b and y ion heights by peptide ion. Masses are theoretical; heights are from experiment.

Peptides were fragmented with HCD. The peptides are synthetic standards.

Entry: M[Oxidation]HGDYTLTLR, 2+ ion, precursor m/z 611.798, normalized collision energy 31
175.1190 28 y1
285.1016 28 b2
288.2030 6 y2
342.1230 6 b3
389.2507 7 y3
417.6762 1 b7^2
457.1500 5 b4
502.3347 9 y4
538.2802 33 y9^2
603.3824 18 y5
620.2133 1 b5
721.2610 2 b6
766.4457 30 y6
834.3451 1 b7
881.4727 13 y7
935.3928 1 b8
938.4942 100 y8
1075.5531 7 y9

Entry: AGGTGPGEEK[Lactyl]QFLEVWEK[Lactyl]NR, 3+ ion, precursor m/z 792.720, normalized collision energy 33
129.0659 5 b2
175.1190 37 y1
186.0873 3 b3
287.1350 4 b4
289.1619 12 y2
402.7036 7 y5^2
478.7196 5 b10^2
489.2780 32 y3
542.7489 3 b11^2
616.2831 7 b12^2
618.3206 51 y4
627.2733 3 b8
756.3159 8 b9
804.3999 100 y5
903.4683 51 y6
956.4319 8 b10
1032.5109 62 y7
1084.4906 11 b11
1145.5950 26 y8
1231.5590 11 b12
1292.6633 14 y9
1420.7219 3 y10

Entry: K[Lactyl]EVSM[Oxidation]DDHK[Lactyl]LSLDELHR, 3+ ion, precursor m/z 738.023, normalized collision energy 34
175.1190 82 y1
312.1779 13 y2
330.1660 72 b2
425.2619 17 y3
429.2344 39 b3
554.3045 43 y4
660.3569 18 y10^2
669.3315 28 y5
717.8704 13 y11^2
782.4155 13 y6
848.9016 11 y13^2
869.4476 90 y7
892.4176 45 y14^2
941.9518 39 y15^2
982.5316 100 y8
1006.4731 22 y16^2
1030.4146 13 b8
1182.6477 41 y9
1319.7067 13 y10

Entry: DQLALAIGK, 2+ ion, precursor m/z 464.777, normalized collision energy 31
147.1128 9 y1
204.1343 49 y2
244.0928 100 b2
286.6920 1 y6^2
317.2183 28 y3
357.1768 16 b3
388.2554 32 y4
428.2140 3 b4
501.3395 29 y5
541.2980 2 b5
572.3766 71 y6
612.3351 2 b6
685.4607 70 y7
725.4192 1 b7
782.4407 1 b8

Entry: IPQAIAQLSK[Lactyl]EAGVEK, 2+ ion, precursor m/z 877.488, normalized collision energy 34
147.1128 31 y1
211.1441 14 b2
276.1554 22 y2
339.2027 27 b3
375.2238 6 y3
410.2398 100 b4
432.2453 27 y4
503.2824 36 y5
523.3239 17 b5
594.3610 10 b6
632.3250 22 y6
722.4196 15 b7
820.9464 26 y15^2
832.4411 25 y7
835.5036 6 b8
919.4731 51 y8
1032.5571 38 y9
1160.6157 36 y10
1231.6528 88 y11
1344.7369 29 y12
1415.7740 41 y13
1543.8326 12 y14

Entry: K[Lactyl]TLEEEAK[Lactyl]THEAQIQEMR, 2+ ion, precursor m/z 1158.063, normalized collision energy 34
175.1190 65 y1
302.1711 43 b2
306.1594 29 y2
415.2551 30 b3
435.2020 14 y3
544.2977 16 b4
563.2606 35 y4
673.3403 10 b5
676.3447 21 y5
721.8564 8 y11^2
757.3750 15 y12^2
802.3829 14 b6
804.4033 22 y6
821.8963 7 y13^2
873.4200 9 b7
875.4404 72 y7
950.9389 7 y15^2
1004.4830 55 y8
1005.4868 17 b16^2
1007.4810 9 y16^2
1058.0048 9 y17^2
1141.5419 82 y9
1242.5896 100 y10
1440.6853 15 b11
1442.7057 40 y11
1513.7428 47 y12
1642.7854 19 y13
1771.8279 20 y14
1900.8705 8 y15

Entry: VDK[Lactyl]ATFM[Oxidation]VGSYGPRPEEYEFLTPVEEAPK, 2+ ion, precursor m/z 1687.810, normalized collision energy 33
147.1128 17 y1
244.1656 100 y2
315.2027 39 y3
415.2187 26 b3
444.2453 26 y4
573.2878 18 y5
769.4091 88 y7

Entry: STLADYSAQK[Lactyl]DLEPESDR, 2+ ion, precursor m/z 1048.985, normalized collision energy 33
175.1190 32 y1
189.0870 5 b2
302.1711 9 b3
373.2082 4 b4
377.1779 9 y3
488.2351 9 b5
603.2733 100 y5
651.2985 6 b6
732.3159 18 y6
845.4000 21 y7
960.4269 22 y8
1160.5430 22 y9
1288.6016 16 y10
1359.6387 15 y11
1446.6707 29 y12
1609.7340 10 y13
1724.7610 9 y14

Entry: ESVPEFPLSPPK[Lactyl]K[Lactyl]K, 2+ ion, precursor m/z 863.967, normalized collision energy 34
147.1128 17 y1
217.0819 14 b2
316.1503 4 b3
347.2289 15 y2
547.3450 4 y3
593.3475 5 y9^2
644.3978 12 y4
741.4505 100 y5
828.4825 23 y6
941.5666 4 y7
1038.6194 42 y8
1185.6877 8 y9
1411.7832 4 y11

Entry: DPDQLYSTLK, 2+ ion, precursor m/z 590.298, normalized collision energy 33
147.1128 79 y1
213.0870 60 b2
260.1969 25 y2
328.1139 48 b3
361.2445 26 y3
448.2766 58 y4
456.1725 37 b4
532.7848 24 y9^2
569.2566 22 b5
611.3399 100 y5
724.4240 73 y6
732.3199 8 b6
852.4825 43 y7
967.5095 79 y8
1033.4836 9 b9